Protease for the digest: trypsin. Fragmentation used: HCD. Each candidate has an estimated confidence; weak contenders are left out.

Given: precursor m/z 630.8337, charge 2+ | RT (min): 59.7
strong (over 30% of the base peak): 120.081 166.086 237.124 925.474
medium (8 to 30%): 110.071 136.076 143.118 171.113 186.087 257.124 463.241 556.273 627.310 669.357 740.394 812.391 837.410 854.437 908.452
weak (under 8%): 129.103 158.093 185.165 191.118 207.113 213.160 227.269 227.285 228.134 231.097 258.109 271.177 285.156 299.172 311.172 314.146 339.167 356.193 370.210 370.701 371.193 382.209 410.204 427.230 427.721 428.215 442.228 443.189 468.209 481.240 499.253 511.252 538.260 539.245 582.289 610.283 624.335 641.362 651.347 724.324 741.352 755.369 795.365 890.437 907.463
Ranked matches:
1. LGGAQEIANAVAF | secure
Molecular formula: C56H89N15O18
Mass error: +1.5 ppm
Neutral mass: 1259.653 Da
Termini: one end was not made by the enzyme
Residues whose order the peaks leave open: L1-G2
Peak identities: 120.081 (immonium F), 143.118 (a2), 158.093 (internal AN-CO), 166.086 (y1), 171.113 (b2), 186.087 (internal AN), 228.134 (b3), 237.124 (y2), 257.124 (internal GAQ), 258.109 (internal QE), 271.177 (a4), 285.156 (internal NAV), 299.172 (b4), 314.146 (internal GGAQ), 356.193 (internal ANAV), 370.210 (internal IANA), 371.193 (internal QEI), 410.204 (b5-NH3), 427.230 (b5), 428.215 (internal EIAN), 442.228 (internal AQEI), 538.260 (b6-H2O), 539.245 (b6-NH3), 556.273 (b6), 641.362 (a7), 651.347 (b7-H2O), 669.357 (b7), 740.394 (b8), 837.410 (b9-NH3), 854.437 (b9), 907.463 (b10-H2O), 908.452 (b10-NH3), 925.474 (b10)